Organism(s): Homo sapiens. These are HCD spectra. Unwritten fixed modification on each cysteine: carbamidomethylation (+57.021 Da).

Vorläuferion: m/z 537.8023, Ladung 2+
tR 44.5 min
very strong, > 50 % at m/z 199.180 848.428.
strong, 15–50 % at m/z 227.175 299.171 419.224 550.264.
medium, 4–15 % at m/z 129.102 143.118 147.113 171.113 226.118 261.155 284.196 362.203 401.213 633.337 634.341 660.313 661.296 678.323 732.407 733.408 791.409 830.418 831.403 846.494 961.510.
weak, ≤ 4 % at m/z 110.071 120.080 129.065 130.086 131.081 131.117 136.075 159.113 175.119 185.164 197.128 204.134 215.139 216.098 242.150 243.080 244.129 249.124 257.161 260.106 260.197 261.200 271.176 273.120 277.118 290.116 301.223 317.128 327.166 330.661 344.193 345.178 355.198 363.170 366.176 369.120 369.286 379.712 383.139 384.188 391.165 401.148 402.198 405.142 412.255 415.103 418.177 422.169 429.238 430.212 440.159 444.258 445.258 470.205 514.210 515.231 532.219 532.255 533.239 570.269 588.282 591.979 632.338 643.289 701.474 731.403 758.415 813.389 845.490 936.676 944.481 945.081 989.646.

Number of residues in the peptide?
10 residues in total.

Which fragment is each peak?
y1-H2O (129.102), y1-NH3 (130.086), int IG-CO (143.118), y1 (147.113), int IG (171.113), a2 (199.180), int TN (216.098), b2 (227.175), int LQ (242.150), y2-NH3 (244.129), int QM (260.106), y2 (261.155), int GTN (273.120), b3 (284.196), int MGT (290.116), int GLQ (299.171), int QMG (317.128), y6-H2O²⁺ (330.661), y3-H2O (344.193), y3-NH3 (345.178), y3 (362.203), y4-H2O (401.213), y4-NH3 (402.198), int IGLQ (412.255), int QMGT (418.177), y4 (419.224), int GLQM (430.212), y5-H2O (532.255), y5-NH3 (533.239), y5 (550.264), y6-H2O (660.313), y6-NH3 (661.296), y6 (678.323), y7 (791.409), y8-H2O (830.418), y8-NH3 (831.403), y8 (848.428), y9-NH3 (944.481), y9 (961.510)

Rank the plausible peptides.
IIGLQMGTNK [very high]